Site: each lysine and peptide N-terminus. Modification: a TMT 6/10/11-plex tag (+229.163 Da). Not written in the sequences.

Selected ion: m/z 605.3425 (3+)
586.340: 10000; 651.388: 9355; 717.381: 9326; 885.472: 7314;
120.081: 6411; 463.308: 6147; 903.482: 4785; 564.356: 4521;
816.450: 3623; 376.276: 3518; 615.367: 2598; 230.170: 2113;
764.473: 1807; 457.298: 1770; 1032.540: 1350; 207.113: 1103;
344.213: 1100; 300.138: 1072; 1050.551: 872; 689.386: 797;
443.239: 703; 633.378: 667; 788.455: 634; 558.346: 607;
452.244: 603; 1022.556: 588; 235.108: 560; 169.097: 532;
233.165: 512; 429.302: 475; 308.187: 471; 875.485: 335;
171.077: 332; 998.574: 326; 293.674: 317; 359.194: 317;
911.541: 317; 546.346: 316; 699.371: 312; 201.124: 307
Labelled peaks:
y(1) +K 376.276
y(2) +S 463.308
y(3) +T 564.356
y(4) +S 651.388
y(5) +L 764.473
y(6) +F 911.541
y(7) +S 998.574
b(1) +N 344.213
b(2) +L 457.298
b(3) +E 586.340
b(4) +M 717.381
b(5) +V 816.450
b(6) +S 903.482
b(7) +F 1050.551
y(3)-H2O 546.346
y(4)-H2O 633.378
b(4)-H2O 699.371
b(6)-H2O 885.472
b(7)-H2O 1032.540
a(2) 429.302
a(3) 558.346
a(4) 689.386
a(5) 788.455
a(6) 875.485
a(7) 1022.556
int(LS) 201.124
int(SF-CO) 207.113
int(SF) 235.108
immonium F 120.081
intact tag 230.170
Potential peptides:
#1 NLEMVSFLSTSK (confidence 0.99)
PTMs: only the fixed ones; Calculated mass: 1813.0061 Da; Backbone bonds with an ion: 11 of 11; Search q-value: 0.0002; Protein's organism: Drosophila melanogaster; Precursor neutral mass: 1813.006 Da

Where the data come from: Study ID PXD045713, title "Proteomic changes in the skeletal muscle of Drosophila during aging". The sample was sourced from Drosophila melanogaster. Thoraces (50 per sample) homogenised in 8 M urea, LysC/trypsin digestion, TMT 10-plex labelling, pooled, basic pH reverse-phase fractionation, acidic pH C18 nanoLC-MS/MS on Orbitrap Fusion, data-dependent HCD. The sample: run type: fraction series; strain: w1118; material: thorax (skeletal muscle), male; mixed conditions: age 1 week and 8 weeks; fraction: 8. Proteins were proteolysed with trypsin. Recorded with HCD fragmentation (instrument: Orbitrap Fusion).